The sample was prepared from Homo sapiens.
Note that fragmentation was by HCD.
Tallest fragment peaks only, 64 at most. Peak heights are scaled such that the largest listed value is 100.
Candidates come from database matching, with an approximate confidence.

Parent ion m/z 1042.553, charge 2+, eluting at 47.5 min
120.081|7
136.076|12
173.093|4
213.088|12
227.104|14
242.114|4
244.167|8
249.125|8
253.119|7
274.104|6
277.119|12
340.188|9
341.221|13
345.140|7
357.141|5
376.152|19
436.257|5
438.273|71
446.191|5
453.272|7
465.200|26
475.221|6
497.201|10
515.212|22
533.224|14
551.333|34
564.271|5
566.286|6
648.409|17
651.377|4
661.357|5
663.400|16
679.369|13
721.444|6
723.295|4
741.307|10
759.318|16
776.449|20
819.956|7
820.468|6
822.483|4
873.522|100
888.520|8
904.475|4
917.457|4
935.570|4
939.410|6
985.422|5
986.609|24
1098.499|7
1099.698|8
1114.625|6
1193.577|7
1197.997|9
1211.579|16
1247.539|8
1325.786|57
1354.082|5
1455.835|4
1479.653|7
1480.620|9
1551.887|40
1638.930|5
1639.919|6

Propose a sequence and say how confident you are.
ATGDTSPEPELLPGAPLPPPK (confidence 0.99)

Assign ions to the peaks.
173.093 b2 | 227.104 internal PE | 244.167 y2 | 274.104 internal TGD | 340.188 internal PEL | 341.221 y3 | 345.140 b4 | 436.257 internal PGAPL | 438.273 y4 | 446.191 b5 | 453.272 internal PELL | 515.212 b6-H2O | 533.224 b6 | 566.286 internal PEPEL | 648.409 y6 | 663.400 y13(2+) | 679.369 internal PEPELL | 741.307 b8-H2O | 759.318 b8 | 776.449 y15(2+) | 819.956 y16(2+) | 873.522 y9 | 985.422 b10 | 986.609 y10 | 1098.499 b11 | 1099.698 y11 | 1193.577 b12-H2O | 1211.579 b12 | 1325.786 y13 | 1551.887 y15 | 1638.930 y16

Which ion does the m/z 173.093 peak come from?
That peak, m/z 173.093, is b2: the first 2 residues (AT), charge 1+.

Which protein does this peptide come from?
Eukaryotic translation initiation factor 3 subunit G (EIF3G, O75821), residues 37 to 57.

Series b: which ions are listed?
b2, b4, b5, b6, b8, b10, b11 and b12.